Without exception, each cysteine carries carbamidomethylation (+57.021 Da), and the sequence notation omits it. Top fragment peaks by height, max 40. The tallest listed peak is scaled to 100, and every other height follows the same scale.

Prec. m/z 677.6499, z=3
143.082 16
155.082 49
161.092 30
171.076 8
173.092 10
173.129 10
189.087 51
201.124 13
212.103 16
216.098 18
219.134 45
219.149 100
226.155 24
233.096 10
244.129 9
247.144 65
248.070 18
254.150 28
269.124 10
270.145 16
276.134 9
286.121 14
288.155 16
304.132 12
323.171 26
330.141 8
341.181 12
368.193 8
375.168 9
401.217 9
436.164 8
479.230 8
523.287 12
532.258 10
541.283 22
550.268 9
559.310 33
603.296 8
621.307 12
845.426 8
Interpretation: FVMTAASCFQSQNPGVSTV [0.90]
Modifications: only the fixed ones; Chemical formula: C87H135N23O29S2; Explained intensity: 55%; Cleavages seen: 6 of 18; Protein match: Azurocidin (AZU1, P20160); Protein's organism: Homo sapiens; Measured neutral mass: 2029.928 Da; Termini: one end was not made by the enzyme
Fragment ions:
* 219.149 = a2
* 247.144 = b2
* 219.134 = y2
* 559.310 = y6
* 254.150 = int PGV
* 288.155 = y3-H2O
* 286.121 = int MTA-H2O
* 201.124 = y2-H2O
* 621.307 = b6
* 341.181 = int PGVS
* 304.132 = int MTA
* 269.124 = int NPG
* 532.258 = b5-H2O
* 244.129 = int TAA
* 375.168 = int MTAA
* 550.268 = b5
* 479.230 = b4
* 603.296 = b6-H2O
* 368.193 = int NPGV
* 330.141 = int SQN
* 436.164 = int CFQ

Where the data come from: Organism(s): Homo sapiens. The peptides result from digestion with trypsin. Which instrument? Q Exactive.